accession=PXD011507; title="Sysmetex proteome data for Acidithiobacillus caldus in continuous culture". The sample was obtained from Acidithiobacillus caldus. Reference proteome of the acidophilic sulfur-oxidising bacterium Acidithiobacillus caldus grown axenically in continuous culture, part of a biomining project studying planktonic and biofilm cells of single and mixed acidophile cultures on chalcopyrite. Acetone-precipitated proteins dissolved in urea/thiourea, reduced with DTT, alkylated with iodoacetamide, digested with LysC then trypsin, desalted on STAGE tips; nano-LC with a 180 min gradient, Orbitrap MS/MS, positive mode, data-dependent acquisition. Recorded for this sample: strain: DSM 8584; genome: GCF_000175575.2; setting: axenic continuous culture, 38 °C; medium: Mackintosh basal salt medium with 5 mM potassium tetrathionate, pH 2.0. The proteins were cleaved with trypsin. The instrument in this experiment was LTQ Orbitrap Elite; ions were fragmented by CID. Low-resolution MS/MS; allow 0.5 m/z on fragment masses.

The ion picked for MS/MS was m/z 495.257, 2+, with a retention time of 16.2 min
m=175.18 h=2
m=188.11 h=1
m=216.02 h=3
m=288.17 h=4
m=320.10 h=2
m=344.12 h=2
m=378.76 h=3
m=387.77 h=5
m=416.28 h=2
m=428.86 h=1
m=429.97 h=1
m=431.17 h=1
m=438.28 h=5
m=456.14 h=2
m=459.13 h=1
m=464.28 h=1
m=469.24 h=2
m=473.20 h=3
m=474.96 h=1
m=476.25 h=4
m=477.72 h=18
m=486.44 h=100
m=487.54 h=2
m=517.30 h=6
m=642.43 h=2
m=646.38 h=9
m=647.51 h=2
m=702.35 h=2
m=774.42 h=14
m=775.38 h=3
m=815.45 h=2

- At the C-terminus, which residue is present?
  Arginine (R)

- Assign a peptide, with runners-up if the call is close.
  #1 NTQETQIR (99%)

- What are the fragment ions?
    288.17 y2
  416.28 y3
  517.30 y4
  646.38 y5
  774.42 y6
  387.77 y6 2+
  438.28 y7 2+
  216.02 b2
  473.20 b4
  702.35 b6
  378.76 y6-H2O 2+
  456.14 b4-NH3
  188.11 a2
  486.44 precursor-H2O 2+
  647.51 y5 M+1
  775.38 y6 M+1

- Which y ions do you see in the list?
  y2, y3, y4, y5, y6 and y7.

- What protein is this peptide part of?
  Imidazoleglycerol-phosphate dehydratase (hisB, A0A1E7YS11), residues 11 to 18.